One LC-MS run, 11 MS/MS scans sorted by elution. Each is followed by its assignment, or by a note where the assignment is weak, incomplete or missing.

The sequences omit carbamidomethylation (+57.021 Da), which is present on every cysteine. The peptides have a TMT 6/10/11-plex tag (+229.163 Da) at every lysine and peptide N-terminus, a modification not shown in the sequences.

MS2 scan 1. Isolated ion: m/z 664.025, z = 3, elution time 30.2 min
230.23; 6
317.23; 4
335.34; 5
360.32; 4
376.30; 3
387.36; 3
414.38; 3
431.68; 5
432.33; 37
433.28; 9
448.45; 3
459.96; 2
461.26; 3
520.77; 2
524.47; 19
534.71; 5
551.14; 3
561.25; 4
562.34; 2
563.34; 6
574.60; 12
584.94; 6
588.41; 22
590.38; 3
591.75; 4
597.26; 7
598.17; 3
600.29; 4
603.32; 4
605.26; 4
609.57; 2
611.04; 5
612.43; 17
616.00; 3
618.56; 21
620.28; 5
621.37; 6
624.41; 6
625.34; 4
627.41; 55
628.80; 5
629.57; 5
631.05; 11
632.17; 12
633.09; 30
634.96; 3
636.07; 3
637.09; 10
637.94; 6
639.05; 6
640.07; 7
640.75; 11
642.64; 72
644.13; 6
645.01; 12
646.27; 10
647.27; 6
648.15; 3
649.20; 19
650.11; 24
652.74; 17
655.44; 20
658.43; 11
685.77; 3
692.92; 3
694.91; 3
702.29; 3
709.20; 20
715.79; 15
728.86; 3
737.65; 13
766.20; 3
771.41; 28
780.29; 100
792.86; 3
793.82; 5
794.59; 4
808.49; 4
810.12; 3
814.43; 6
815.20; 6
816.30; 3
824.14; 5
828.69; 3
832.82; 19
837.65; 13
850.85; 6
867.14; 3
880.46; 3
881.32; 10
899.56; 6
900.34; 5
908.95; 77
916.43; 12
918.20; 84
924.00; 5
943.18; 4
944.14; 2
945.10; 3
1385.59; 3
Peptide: SN[Deamidated]EKEQLQGLNDR
ID confidence: 0.98
Modifications: deamidation on N2
Monoisotopic mass: 1989.0533 Da
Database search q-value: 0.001
Source protein: Neurofilament medium polypeptide (NEFM, P07197)
Location: 99-111
Protein's organism: Homo sapiens
Observed mass: 1989.053 Da
Peak identities:
780.29,y11^2
908.95,b12^2
432.33,b2
588.41,b6^2
709.20,b8^2
524.47,b5^2
715.79,y10^2
837.65,y12^2
737.65,b9^2
574.60,y5
645.01,b7^2
658.43,prec-18^3
433.28,b2 isotope
317.23,b1
561.25,b3
702.29,y6

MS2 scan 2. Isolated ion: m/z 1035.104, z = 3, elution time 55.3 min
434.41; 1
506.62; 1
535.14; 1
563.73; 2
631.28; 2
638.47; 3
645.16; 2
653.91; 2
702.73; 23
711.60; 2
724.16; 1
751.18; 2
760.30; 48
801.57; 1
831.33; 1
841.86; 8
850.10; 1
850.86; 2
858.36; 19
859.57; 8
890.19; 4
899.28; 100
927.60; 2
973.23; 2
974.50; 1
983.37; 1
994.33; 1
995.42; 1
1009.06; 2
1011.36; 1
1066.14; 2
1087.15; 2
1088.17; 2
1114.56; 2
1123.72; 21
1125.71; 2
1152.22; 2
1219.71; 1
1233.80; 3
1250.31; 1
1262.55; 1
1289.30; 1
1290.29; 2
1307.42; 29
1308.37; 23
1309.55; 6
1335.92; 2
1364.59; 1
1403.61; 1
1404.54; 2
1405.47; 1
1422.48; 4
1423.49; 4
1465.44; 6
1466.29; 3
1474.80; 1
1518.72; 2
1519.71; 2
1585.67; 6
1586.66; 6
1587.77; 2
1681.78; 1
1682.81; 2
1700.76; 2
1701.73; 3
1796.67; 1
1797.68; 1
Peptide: RGAYGGGYGGYDDYN[Deamidated]GYNDGYGFGSDR
ID confidence: 0.99
Modifications: deamidation on N15
Monoisotopic mass: 3102.2855 Da
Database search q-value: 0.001
Source protein: Heterogeneous nuclear ribonucleoprotein H (HNRNPH1, P31943)
Location: 233-259
Protein's organism: Homo sapiens
Observed mass: 3102.290 Da
Peak identities:
899.28,b15^2
760.30,b13^2
1307.42,y12
1308.37,y12 isotope
702.73,b12^2 or y13-18^2
1123.72,b19^2
858.36,y8
1586.66,y14 isotope
1585.67,y14
1465.44,b26^2
1422.48,y13
1423.49,y13 isotope
1233.80,b21^2
638.47,y6
1701.73,y15 isotope
1700.76,y15
927.60,b16^2
850.86,y15^2
1518.72,b13
1066.14,b18^2
973.23,y9
1404.54,y13-18
1519.71,b13 isotope
1405.47,y13-18 isotope

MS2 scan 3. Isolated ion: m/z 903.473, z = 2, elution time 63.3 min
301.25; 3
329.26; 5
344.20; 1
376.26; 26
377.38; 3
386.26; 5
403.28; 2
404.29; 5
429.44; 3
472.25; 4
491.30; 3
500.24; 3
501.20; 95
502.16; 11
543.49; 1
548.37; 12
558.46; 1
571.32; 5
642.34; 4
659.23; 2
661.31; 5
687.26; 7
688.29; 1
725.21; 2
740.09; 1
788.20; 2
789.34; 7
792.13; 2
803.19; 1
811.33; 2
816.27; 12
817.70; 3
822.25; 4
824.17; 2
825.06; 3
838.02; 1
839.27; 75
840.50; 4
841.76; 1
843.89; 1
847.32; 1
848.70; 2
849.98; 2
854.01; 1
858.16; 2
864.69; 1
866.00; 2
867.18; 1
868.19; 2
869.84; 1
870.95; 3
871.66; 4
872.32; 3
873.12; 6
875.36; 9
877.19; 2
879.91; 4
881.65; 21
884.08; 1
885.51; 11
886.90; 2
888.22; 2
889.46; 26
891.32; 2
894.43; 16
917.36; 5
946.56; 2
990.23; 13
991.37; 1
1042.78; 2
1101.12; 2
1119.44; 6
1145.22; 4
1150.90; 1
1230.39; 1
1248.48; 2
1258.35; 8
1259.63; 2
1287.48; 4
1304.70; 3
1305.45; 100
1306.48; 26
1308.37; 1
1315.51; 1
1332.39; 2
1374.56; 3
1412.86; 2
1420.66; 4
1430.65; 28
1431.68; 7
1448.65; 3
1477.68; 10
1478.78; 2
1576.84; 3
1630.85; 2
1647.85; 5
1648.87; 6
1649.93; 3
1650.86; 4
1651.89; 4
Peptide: VGN[Deamidated]GEETPMIGDK
ID confidence: 0.95
Modifications: deamidation on N3
Monoisotopic mass: 1804.9283 Da
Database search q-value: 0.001
Source protein: Peptidyl-prolyl cis-trans isomerase FKBP5 (FKBP5, Q13451)
Location: 40-52
Protein's organism: Homo sapiens
Observed mass: 1804.931 Da
Peak identities:
1305.45,y10
501.20,b3
1430.65,b12
1306.48,y10 isotope
376.26,y1
889.46,y6
894.43,prec-18^2
990.23,y7
548.37,y3
816.27,b6
502.16,b3 isotope
1477.68,y12
1258.35,b10
1431.68,b12 isotope
687.26,b5
1119.44,y8
329.26,b1
661.31,y4
386.26,b2
917.36,b7
1420.66,y11
301.25,a1
872.32,y6-17
491.30,y2
377.38,y1 isotope
1248.48,y9
1478.78,y12 isotope
991.37,y7 isotope
688.29,b5 isotope

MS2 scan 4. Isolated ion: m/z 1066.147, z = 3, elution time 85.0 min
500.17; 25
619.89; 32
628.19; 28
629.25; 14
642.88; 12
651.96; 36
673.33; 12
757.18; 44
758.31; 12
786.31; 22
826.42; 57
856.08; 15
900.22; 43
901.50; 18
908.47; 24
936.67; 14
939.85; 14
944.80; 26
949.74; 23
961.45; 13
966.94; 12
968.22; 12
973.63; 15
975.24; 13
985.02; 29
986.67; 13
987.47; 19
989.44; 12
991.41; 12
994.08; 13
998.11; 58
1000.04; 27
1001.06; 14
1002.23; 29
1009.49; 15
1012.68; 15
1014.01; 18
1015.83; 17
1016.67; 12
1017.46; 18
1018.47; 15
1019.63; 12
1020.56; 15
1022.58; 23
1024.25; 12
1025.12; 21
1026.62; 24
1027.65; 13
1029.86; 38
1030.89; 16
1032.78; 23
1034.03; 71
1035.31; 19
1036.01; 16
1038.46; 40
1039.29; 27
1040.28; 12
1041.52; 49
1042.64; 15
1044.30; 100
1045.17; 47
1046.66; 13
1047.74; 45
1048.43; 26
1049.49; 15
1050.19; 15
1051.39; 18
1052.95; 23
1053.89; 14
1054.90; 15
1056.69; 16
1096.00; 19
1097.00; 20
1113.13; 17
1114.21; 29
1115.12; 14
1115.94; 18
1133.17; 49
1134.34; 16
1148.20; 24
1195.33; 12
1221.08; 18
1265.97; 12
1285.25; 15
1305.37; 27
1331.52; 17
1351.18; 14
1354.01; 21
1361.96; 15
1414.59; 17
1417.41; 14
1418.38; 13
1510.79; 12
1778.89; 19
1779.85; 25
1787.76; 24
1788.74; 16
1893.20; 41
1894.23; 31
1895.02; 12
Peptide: QILNSDTIGCCGDDN[Deamidated]GLM[Oxidation]EVEGAHTSR isolated at M+1
ID confidence: 0.85
Modifications: deamidation on N15 and oxidation on M18
Monoisotopic mass: 3194.4117 Da
Source protein: Protein virilizer homolog (VIRMA, Q69YN4)
Location: 1403-1429
Protein's organism: Homo sapiens
Observed mass: 3195.419 Da (M+1 peak)
Peak identities:
1041.52,y19^2
757.18,y7
900.22,b6
651.96,y12^2
1114.21,y10-18 or b8
628.19,y6
500.17,y4
1148.20,y21^2
1331.52,b10
1012.68,y18^2
856.08,y8
1417.41,y13
629.25,y6 isotope
1418.38,y13 isotope
968.22,y9-17
758.31,y7 isotope

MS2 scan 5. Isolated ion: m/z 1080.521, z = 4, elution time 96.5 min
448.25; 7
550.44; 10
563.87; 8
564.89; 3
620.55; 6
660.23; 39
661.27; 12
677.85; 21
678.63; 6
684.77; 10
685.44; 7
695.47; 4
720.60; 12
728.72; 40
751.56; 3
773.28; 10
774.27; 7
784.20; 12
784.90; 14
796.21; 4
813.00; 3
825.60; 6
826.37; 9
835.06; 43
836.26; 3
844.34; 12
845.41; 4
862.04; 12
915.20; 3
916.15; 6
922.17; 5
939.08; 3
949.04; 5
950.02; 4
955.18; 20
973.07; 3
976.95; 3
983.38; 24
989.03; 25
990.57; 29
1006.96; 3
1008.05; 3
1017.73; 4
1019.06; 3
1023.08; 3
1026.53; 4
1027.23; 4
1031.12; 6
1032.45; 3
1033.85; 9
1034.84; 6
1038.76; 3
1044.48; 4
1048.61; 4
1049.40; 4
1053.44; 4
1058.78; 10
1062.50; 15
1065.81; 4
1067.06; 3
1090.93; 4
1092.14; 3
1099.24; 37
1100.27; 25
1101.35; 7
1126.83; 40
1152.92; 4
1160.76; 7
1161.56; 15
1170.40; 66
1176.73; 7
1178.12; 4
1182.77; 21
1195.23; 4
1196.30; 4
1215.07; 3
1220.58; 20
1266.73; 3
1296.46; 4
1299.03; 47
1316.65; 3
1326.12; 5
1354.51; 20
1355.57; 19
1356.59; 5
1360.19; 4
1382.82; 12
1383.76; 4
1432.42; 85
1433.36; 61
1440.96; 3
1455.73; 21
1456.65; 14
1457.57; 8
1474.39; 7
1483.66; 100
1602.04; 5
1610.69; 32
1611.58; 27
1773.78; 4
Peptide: SSPCHSQLLEAQTPEASQASPCPAVTPSAPSAALPDEGSR isolated at M+1
ID confidence: 0.85
Close rivals: SSPCHSQLLEAQTPEASQ[Deamidated]ASPCPAVTPSAPSAALPDEGSR - 0.10
The 1 Da shift has two readings: isotope or deamidation.
Modifications: only the fixed ones
Monoisotopic mass: 4317.0481 Da
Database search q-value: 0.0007
Source protein: 182 kDa tankyrase-1-binding protein (TNKS1BP1, Q9C0C2)
Location: 310-349
Protein's organism: Homo sapiens
Observed mass: 4318.055 Da (M+1 peak)
Peak identities for the leading candidate:
1432.42,b25^2
1170.40,y12
1299.03,b22^2
835.06,b13^2
1126.83,b19^2
728.72,y15^2
660.23,y6
1099.24,y11
1610.69,b29^2
990.57,y20^2
1100.27,y11 isotope
983.38,b16^2
1455.73,y15
677.85,y14^2
1354.51,y14
1355.57,y14 isotope
1456.65,y15 isotope
1382.82,b24^2
720.60,b11^2
784.20,b12^2
844.34,y8
862.04,y18^2
550.44,y11^2
773.28,y7
684.77,b10^2
826.37,y8-18
1033.85,y21^2
448.25,y4
845.41,y8 isotope

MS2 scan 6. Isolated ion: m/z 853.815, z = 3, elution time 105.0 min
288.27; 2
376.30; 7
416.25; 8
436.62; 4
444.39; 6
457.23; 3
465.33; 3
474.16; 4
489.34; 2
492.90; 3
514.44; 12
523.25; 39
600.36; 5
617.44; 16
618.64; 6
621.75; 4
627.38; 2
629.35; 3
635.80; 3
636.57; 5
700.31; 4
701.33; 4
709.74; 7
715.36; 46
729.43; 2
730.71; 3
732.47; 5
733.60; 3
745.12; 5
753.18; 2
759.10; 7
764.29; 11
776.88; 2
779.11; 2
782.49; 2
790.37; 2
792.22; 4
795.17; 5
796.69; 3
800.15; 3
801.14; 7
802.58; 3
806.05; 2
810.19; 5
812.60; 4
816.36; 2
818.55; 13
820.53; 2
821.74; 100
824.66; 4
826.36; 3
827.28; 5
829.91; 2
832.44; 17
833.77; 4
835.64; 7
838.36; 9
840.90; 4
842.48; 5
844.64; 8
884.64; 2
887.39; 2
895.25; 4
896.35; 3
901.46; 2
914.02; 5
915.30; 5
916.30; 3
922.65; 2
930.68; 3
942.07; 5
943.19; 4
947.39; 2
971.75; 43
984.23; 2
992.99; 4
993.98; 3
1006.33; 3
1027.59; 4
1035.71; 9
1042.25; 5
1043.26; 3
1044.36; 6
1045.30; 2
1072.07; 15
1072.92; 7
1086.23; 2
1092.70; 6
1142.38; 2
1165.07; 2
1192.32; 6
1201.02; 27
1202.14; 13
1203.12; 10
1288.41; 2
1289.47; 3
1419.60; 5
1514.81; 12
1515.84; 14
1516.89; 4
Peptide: ADKRDPEFVFYDQLK isolated at M+1
ID confidence: 0.99
Modifications: only the fixed ones
Monoisotopic mass: 2557.4149 Da
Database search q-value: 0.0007
Source protein: BOS complex subunit NCLN (NCLN, Q969V3)
Location: 497-511
Protein's organism: Homo sapiens
Observed mass: 2558.423 Da (M+1 peak)
Peak identities:
715.36,y13^3
971.75,b12^2
523.25,b5^2
832.44,b10^2
617.44,y3
1072.07,y13^2
1514.81,y10
1035.71,b13^2
416.25,b2
376.30,y1
759.10,b9^2
618.64,y3 isotope
914.02,b11^2
732.47,y4
733.60,y4 isotope
489.34,y2

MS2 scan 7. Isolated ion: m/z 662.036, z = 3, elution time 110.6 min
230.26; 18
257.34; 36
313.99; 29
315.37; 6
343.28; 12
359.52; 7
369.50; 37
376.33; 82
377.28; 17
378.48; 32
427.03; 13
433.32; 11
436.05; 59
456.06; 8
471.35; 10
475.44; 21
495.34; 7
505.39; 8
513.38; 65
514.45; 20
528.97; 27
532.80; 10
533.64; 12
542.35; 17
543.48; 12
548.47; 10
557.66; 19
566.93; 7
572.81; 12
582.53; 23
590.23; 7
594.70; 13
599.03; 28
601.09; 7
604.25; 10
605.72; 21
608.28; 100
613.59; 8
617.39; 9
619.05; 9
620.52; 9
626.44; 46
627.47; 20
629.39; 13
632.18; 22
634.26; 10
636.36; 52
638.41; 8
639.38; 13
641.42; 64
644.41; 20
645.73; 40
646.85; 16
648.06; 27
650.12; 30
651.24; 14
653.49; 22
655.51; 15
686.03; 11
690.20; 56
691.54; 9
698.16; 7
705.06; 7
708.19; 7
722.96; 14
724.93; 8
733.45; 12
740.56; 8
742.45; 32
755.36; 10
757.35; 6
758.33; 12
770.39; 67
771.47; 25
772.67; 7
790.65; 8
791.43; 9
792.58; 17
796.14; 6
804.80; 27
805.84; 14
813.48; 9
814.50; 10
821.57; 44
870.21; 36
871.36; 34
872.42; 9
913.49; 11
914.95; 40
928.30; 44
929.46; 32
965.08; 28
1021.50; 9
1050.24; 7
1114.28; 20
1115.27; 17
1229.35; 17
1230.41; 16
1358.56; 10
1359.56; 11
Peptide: LQALDTGWN[Deamidated]ELHK
ID confidence: 0.98
Modifications: deamidation on N9
Monoisotopic mass: 1983.0831 Da
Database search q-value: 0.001
Source protein: Spectrin beta chain, non-erythrocytic 1 (SPTBN1, Q01082)
Location: 1144-1156
Protein's organism: Homo sapiens
Observed mass: 1983.086 Da
Peak identities:
608.28,y8^2 or y3-18
376.33,y1
770.39,b5
513.38,y2
436.05,b6^2 or y5^2
626.44,y3
928.30,b7
821.57,y12^2
870.21,y5
257.34,y2^2
378.48,y4^2
929.46,b7 isotope
528.97,y6^2
804.80,b12^2
771.47,b5 isotope
514.45,y2 isotope
627.47,y3 isotope
557.66,b8^2 or y7^2
377.28,y1 isotope
542.35,b3
655.51,b4
343.28,b1
471.35,b2
1358.56,b10
755.36,y4
505.39,y11^3
638.41,b4-17
495.34,y2-18
315.37,a1
757.35,y11^2

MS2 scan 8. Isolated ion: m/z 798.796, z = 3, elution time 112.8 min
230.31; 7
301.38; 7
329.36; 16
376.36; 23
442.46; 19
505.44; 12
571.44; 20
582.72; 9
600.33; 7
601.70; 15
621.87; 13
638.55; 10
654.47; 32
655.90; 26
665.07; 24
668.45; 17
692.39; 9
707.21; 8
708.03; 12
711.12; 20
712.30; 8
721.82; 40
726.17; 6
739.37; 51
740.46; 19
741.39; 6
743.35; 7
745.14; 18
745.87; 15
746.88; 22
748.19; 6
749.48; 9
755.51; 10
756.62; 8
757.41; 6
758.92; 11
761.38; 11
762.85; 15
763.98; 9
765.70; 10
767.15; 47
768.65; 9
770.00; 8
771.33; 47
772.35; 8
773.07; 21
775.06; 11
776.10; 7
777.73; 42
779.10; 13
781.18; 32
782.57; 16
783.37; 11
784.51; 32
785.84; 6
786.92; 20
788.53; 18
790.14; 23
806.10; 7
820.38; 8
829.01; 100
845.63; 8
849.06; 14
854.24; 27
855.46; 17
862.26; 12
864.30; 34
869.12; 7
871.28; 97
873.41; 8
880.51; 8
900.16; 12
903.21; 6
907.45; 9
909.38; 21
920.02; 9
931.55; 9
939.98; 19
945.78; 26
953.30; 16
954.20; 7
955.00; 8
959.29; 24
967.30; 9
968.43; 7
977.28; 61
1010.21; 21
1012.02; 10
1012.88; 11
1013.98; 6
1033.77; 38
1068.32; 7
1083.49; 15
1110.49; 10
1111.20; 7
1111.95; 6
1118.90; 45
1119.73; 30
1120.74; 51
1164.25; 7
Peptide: VLPDKETSLVDAYEK
ID confidence: 0.99
Modifications: only the fixed ones
Monoisotopic mass: 2393.3662 Da
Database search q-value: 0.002
Source protein: Dihydropyrimidinase-related protein 5 (DPYSL5, Q9BPU6)
Location: 101-115
Protein's organism: Homo sapiens
Observed mass: 2393.366 Da
Peak identities:
871.28,y11^2
977.28,y13^2
739.37,y4
771.33,b10^2
721.82,b9^2
1033.77,y14^2
864.30,b12^2
654.47,b4
945.78,b13^2
665.07,b8^2
376.36,y1
1010.21,b14^2
740.46,y4 isotope
442.46,b2
668.45,y3
329.36,b1
505.44,y2
692.39,y10^2
301.38,a1

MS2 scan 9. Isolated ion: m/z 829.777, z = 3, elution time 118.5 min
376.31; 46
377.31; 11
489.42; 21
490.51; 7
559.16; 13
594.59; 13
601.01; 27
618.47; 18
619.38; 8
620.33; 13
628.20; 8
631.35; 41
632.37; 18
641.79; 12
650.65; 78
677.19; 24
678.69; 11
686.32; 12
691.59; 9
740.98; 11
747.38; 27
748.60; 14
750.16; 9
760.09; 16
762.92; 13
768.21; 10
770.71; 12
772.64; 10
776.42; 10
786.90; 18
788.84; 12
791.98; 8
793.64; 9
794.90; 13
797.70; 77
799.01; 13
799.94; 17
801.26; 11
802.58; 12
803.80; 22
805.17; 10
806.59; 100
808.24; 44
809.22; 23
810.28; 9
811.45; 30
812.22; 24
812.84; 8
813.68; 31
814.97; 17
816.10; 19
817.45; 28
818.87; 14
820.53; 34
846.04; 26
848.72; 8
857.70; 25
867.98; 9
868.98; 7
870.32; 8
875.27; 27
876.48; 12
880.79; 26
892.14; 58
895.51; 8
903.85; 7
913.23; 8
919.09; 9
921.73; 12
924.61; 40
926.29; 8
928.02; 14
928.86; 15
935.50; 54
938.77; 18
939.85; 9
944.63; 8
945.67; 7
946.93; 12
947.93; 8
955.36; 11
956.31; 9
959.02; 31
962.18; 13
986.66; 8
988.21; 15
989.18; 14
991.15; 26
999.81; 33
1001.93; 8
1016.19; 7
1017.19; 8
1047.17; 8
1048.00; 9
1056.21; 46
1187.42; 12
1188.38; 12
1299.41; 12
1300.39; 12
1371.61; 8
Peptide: NSSLPDEN[Deamidated]NVAQLQEELK
ID confidence: 0.25
Close rivals: NSSLPDENN[Deamidated]VAQLQEELK - 0.25; NSSLPDENNVAQLQEELK isolated at M+1 - 0.20; N[Deamidated]SSLPDENNVAQLQEELK - 0.15
The 1 Da shift has two readings: isotope or deamidation.
Source protein: EVI5-like protein (EVI5L, Q96CN4)
Location: 492-509
Protein's organism: Homo sapiens
Observed mass: 2486.309 Da
Peak identities for the leading candidate:
806.59,b13^2
650.65,b10^2
935.50,b15^2
1056.21,b17^2
376.31,y1
631.35,b4
999.81,b16^2
747.38,y4
489.42,y2
618.47,y3
632.37,b4 isotope
928.86,y14^2
686.32,b11^2
377.31,y1 isotope
619.38,y3 isotope
1371.61,b11
490.51,y2 isotope

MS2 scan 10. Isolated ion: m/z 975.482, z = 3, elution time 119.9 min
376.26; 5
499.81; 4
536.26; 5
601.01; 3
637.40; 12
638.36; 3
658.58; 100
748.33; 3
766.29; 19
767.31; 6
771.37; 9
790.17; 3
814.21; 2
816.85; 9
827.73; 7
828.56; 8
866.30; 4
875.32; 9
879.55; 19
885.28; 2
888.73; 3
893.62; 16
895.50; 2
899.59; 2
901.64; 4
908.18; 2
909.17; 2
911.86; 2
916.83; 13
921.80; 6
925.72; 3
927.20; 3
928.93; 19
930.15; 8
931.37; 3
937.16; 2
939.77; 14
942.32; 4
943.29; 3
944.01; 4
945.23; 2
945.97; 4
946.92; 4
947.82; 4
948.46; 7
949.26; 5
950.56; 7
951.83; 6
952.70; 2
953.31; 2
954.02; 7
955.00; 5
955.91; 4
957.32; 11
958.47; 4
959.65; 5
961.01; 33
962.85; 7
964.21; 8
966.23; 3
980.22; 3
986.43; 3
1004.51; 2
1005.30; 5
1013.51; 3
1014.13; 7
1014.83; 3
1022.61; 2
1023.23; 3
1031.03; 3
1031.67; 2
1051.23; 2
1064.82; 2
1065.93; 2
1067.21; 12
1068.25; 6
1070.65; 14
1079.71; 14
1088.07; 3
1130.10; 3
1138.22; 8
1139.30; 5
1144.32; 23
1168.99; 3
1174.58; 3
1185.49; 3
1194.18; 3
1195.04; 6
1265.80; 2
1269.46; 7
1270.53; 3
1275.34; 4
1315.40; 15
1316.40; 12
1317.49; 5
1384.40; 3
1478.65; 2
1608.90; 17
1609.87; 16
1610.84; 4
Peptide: RPGEAEEMADPELMASTLETCK isolated at M+1
ID confidence: 0.99
Modifications: only the fixed ones
Monoisotopic mass: 2922.4179 Da
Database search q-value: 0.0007
Source protein: Nucleolar pre-ribosomal-associated protein 1 (URB1, O60287)
Location: 2035-2056
Protein's organism: Homo sapiens
Observed mass: 2923.424 Da (M+1 peak)
Peak identities:
658.58,b10^2
1144.32,b19^2
766.29,y4
879.55,y5
928.93,b15^2
1608.90,y12
893.62,b14^2
1609.87,y12 isotope
1315.40,b10
1079.71,b18^2
1070.65,b18-18^2
637.40,y3
1316.40,b10 isotope
1067.21,y7
771.37,b12^2
1068.25,y7 isotope
767.31,y4 isotope
536.26,y2
376.26,y1
638.36,y3 isotope

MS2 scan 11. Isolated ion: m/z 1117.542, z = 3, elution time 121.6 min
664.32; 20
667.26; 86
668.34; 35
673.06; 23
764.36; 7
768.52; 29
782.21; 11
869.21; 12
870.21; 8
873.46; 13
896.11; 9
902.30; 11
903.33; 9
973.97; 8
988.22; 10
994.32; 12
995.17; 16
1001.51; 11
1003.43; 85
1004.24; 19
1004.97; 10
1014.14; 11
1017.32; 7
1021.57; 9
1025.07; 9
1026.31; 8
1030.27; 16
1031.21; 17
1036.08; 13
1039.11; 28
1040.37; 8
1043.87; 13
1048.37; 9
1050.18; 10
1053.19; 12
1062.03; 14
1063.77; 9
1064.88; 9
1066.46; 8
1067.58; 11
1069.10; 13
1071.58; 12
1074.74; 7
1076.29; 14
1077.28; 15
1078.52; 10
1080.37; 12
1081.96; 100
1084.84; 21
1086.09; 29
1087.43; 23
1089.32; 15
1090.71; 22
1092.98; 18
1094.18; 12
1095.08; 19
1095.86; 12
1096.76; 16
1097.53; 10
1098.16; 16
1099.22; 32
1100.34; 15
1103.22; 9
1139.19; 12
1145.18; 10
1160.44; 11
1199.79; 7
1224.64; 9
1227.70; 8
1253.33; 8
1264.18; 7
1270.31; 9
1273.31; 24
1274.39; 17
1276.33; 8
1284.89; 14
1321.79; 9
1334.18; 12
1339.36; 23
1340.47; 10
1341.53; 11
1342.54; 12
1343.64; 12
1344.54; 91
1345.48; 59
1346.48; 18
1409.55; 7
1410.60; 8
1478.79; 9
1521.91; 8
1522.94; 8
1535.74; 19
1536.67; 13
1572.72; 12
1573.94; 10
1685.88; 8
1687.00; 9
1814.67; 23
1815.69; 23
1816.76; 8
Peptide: TENQSIQDQAPMLEGPQNGWNDPPALNR isolated at M+1
ID confidence: 0.98
Modifications: only the fixed ones
Monoisotopic mass: 3348.5996 Da
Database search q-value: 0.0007
Source protein: Isoform 8 of Protein transport protein Sec31A (SEC31A, O94979-8)
Location: 989-1016
Protein's organism: Homo sapiens
Observed mass: 3349.604 Da (M+1 peak)
Peak identities:
1344.54,b10
667.26,y6
1003.43,y18^2
1345.48,b10 isotope
668.34,y6 isotope
768.52,y14^2
1039.11,y19^2
1814.67,b14
1815.69,b14 isotope
1535.74,y14
1536.67,y14 isotope
1572.72,b12
1160.44,y21^2
902.30,b6
782.21,y7
1224.64,y22^2
1103.22,y20^2
1478.79,y13
1687.00,b13 isotope
1227.70,b20^2
1253.33,y11
1685.88,b13
764.36,y7-18

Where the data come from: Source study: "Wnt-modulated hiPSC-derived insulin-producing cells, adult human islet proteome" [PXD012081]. Species: Homo sapiens. Experimental condition: run type: fraction series; material: hiPSC-derived pancreatic endocrine cells and adult pancreatic islets (mixed in TMT pool); extract: basic pH reversed-phase peptide fraction. The protein sample was treated with trypsin for digestion. Fragmentation: CID; instrument: Orbitrap Fusion. MS2 resolution: low (0.5 m/z tolerance).